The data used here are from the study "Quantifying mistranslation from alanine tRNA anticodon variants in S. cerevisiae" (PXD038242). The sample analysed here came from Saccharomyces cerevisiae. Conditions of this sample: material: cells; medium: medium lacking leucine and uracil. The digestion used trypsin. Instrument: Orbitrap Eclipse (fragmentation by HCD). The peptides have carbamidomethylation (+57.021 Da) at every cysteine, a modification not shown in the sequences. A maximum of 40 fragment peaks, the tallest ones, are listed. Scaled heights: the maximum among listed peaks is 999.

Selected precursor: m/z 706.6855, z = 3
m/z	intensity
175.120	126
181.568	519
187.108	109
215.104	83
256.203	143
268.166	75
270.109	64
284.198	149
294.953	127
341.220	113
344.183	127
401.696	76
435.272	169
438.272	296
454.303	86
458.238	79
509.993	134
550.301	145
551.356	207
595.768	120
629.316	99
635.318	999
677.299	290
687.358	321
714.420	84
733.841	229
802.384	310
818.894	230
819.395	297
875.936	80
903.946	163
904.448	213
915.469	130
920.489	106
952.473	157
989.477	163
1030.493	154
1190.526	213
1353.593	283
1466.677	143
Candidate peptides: {"VDPGIK[Acetyl]LYCDIDHDLFR": "99%"}
Modifications: acetylation on K6; Elemental formula: C95H144N24O29S; Calculated monoisotopic mass: 2117.0252 Da; Backbone bonds with an ion: 13 of 16; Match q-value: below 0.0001; Protein's organism: Saccharomyces cerevisiae; Precursor neutral mass: 2117.035 Da; Order not shown by the fragments: V1-D2, G4-I5, L15-F16
Ion assignments:
ion	m/z
y1	175.120
y3	435.272
y4	550.301
y5	687.358
y5++	344.183
y6	802.384
y6++	401.696
y7	915.469
y7++	458.238
y8	1030.493
y9	1190.526
y9++	595.768
y10	1353.593
y10++	677.299
y11	1466.677
y11++	733.841
y12++	818.894
y14++	903.946
y15++	952.473
y15+++	635.318
b2	215.104
a2	187.108
int IK[Acetyl]-CO	256.203
int PGI	268.166
int DPG	270.109
int IK[Acetyl]	284.198
int GIK[Acetyl]	341.220
int PGIK[Acetyl]	438.272
int GIK[Acetyl]L	454.303
int PGIK[Acetyl]L	551.356
int PGIK[Acetyl]LY	714.420
y12++ isotope	819.395
y14++ isotope	904.448